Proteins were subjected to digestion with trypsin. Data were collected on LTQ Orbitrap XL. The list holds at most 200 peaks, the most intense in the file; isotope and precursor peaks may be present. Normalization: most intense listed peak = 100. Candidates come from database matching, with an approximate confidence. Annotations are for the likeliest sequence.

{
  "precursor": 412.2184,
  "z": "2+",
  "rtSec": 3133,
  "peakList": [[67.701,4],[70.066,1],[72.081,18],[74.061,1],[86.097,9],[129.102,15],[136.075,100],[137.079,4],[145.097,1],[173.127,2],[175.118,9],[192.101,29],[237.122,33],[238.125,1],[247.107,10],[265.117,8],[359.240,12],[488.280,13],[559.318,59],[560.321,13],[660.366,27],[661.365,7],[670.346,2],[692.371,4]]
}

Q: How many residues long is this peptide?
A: The peptide has 7 residues.

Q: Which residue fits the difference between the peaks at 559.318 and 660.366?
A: The observed gap, 101.048, agrees with the residue mass of threonine (T), 101.048.

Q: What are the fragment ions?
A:
- y1 +R, 175.118
- y3 +LA, 359.240
- y4 +E, 488.280
- y5 +A, 559.318
- y6 +T, 660.366
- b2 +YT, 265.117
- b2-18, 247.107
- a2, 237.122
- Imm-T, 74.061
- Imm-L/I, 86.097
- Imm-Y, 136.075
- Imm-Y isotope, 137.079
- a2 isotope, 238.125
- y5 isotope, 560.321
- y6 isotope, 661.365

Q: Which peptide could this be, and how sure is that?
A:
- YTAELAR, probability 0.99

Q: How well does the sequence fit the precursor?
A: Theory gives m/z 412.2191; the error is then -1.6 ppm.

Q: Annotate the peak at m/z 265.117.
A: At m/z 265.117: b2, corresponding to the first 2 residues (YT), charge 1+.

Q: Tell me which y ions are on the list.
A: y1, y3, y4, y5 and y6.